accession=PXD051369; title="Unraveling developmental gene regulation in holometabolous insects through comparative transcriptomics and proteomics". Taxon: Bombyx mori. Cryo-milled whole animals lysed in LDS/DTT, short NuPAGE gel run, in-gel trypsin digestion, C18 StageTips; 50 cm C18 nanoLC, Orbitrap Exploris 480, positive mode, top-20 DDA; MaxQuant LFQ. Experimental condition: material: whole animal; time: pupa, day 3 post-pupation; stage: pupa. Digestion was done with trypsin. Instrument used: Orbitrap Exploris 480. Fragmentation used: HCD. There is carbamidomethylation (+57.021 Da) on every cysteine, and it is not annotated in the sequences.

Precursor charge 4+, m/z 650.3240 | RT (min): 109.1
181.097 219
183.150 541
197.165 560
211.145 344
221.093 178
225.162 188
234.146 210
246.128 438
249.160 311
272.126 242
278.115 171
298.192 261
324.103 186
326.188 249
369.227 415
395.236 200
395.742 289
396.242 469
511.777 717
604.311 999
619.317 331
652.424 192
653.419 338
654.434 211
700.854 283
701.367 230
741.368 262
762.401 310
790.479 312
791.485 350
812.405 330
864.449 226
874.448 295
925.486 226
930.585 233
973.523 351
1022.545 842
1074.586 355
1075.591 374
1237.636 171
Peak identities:
* 234.15 = y2
* 604.31 = y5
* 741.37 = y6
* 812.41 = y7
* 925.49 = y8
* 1022.55 = y9
* 511.78 = y9 2+
* 1237.64 = y12
* 619.32 = y12 2+
* 700.85 = y13 2+
* 272.13 = b3
* 762.40 = b7
* 278.12 = internal-YGG
Match: VGDLTYLYCIYGGTPLAHPSWSK [highly likely]
PTMs: only the fixed ones
Molecular formula: C121H176N28O34S
Monoisotopic mass: 2597.2624 Da
Intensity explained: 38%
Cleavages seen: 10 of 22
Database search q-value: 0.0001
Neutral mass: 2597.267 Da